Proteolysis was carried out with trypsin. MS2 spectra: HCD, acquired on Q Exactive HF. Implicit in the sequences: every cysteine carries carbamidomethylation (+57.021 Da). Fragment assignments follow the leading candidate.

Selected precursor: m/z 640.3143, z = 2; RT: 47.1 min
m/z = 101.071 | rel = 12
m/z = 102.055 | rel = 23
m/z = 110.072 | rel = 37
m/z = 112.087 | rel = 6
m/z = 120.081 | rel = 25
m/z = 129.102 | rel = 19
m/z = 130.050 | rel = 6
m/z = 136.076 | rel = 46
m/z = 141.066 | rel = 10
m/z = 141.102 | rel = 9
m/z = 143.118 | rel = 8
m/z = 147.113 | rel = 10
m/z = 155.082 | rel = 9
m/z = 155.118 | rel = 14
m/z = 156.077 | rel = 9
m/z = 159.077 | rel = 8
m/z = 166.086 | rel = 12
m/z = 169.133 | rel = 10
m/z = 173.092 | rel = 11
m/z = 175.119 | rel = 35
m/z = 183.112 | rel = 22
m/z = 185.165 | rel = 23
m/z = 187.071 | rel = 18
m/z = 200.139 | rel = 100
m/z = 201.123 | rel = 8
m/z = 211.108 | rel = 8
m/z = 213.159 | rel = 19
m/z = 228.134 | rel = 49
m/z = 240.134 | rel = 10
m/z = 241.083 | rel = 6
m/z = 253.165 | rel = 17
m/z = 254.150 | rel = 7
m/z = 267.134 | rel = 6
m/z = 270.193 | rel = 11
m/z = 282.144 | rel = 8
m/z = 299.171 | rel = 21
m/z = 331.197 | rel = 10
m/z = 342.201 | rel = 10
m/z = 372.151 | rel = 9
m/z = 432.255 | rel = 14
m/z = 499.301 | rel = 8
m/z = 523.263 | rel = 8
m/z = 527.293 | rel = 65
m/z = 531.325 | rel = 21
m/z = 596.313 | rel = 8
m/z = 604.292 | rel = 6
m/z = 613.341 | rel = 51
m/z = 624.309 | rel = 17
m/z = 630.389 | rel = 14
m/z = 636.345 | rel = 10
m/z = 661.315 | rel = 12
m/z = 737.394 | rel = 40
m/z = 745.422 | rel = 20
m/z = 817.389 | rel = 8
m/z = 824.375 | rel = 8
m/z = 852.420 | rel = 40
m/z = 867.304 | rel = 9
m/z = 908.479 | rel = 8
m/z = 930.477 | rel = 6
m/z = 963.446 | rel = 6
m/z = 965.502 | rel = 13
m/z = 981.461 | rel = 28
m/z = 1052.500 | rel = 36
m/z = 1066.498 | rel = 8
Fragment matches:
mz,ion
175.119,y1 +R
523.263,y4 +NAY
636.345,y5 +L
737.394,y6 +T
852.420,y7 +N[Deamidated]
981.461,y8 +E
1052.500,y9 +A
228.134,b2 +NL
299.171,b3 +A
963.446,y8-H2O
211.108,b2-NH3
282.144,b3-NH3
200.139,a2
102.055,Imm-E
112.087,Imm-R-NH3
136.076,Imm-Y
Match: NLAEN[Deamidated]TLNAYR
Match confidence: 99%
Mass error: -5.0 ppm | Explained intensity: 41% | Bonds covered: 7 of 10 | Measured neutral mass: 1278.614 Da | Order not shown by the fragments: N1-L2, N8-Y10